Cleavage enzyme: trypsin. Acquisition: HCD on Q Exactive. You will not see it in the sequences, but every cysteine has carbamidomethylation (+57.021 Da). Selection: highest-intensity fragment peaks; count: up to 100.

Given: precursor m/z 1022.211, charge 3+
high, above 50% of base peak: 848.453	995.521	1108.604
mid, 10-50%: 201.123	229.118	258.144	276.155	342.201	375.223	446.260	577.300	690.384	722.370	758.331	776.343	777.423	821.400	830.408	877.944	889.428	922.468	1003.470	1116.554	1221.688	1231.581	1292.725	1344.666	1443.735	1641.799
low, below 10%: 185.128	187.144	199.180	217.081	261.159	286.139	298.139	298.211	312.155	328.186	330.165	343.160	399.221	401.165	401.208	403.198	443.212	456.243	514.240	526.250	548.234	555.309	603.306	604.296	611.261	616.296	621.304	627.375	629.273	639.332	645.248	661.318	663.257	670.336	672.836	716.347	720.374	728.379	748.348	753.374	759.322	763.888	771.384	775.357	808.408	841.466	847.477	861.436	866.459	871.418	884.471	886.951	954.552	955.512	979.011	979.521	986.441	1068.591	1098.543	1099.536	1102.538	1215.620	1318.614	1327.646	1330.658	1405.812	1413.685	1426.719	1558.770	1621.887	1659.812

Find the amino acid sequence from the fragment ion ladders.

A neutral mass of 3063.611 Da follows from the precursor at m/z 1022.211 with charge 3+.

Reading from the C-terminal end, the y series starts at water plus a proton (19.018):
y2 276.155: +257.137 = possibly E + K, or R + T
y3 375.223: +99.068 = V
y4 446.260: +71.037 = A
y5 577.300: +131.040 = M
y6 690.384: +113.084 = L/I
y7 777.423: +87.039 = S
y8 848.453: +71.030 = A
y9 995.521: +147.068 = F
y10 1108.604: +113.083 = L/I
y11 1221.688: +113.084 = L/I
y12 1292.725: +71.037 = A
y13 1405.812: +113.087 = L/I
y15 1621.887: +216.075 = possibly D + T, or E + S
How far from the last y ion to MH+? 1442.73 = a gap of unknown composition

Here is the b series, read from the N-terminus and starting from a proton (1.007):
b2 229.118: +228.111 = possibly D + L/I, or E + V, or M + P
b3 342.201: +113.083 = L/I
b4 399.221: +57.020 = G
b6 629.273: +230.052 = possibly D + D
b7 776.343: +147.070 = F
b8 889.428: +113.085 = L/I
b9 1003.470: +114.042 = N
b10 1116.554: +113.084 = L/I
b11 1231.581: +115.027 = D
b12 1344.666: +113.085 = L/I
b13 1443.735: +99.069 = V
b14 1558.770: +115.035 = D
b15 1659.812: +101.042 = T

So far the sequence reads [gap 228.111]LG[gap 230.052]FLNLDLVDTLALLFASLMAV[gap 257.137], with masses in place of the unread parts. Leu and Ile weigh the same, so both are written L.

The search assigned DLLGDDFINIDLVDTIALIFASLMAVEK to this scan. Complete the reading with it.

228.111 Da is DL, whose residues add up to 228.111.
230.052 Da is DD, whose residues add up to 230.054.
257.137 Da is EK, whose residues add up to 257.138.
Peptide mass: 3063.609 Da (calculated).

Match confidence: 0.99
Peaks accounted for:
995.521	y9
1108.604	y10
848.453	y8
229.118	b2
777.423	y7
1292.725	y12
446.260	y4
1221.688	y11
1116.554	b10
889.428	b8
577.300	y5
201.123	a2
776.343	b7
342.201	b3
375.223	y3
690.384	y6
276.155	y2
1003.470	b9
1231.581	b11
1344.666	b12
258.144	y2-H2O
1443.735	b13
758.331	b7-H2O
1641.799	b15-H2O
629.273	b6
1621.887	y15
456.243	internal INID
871.418	b8-H2O
399.221	b4
1659.812	b15
286.139	internal LGD
401.165	internal LGDD
343.160	internal NID
403.198	internal ASLM
1099.536	b10-NH3
1405.812	y13
611.261	b6-H2O
748.348	a7
1327.646	b12-NH3
443.212	internal DLVD
312.155	internal DTI-H2O
328.186	internal DLV
986.441	b9-NH3
1558.770	b14
217.081	internal DT
298.211	internal IAL
330.165	internal DTI
1098.543	b10-H2O
185.128	internal IA
261.159	internal FI
861.436	a8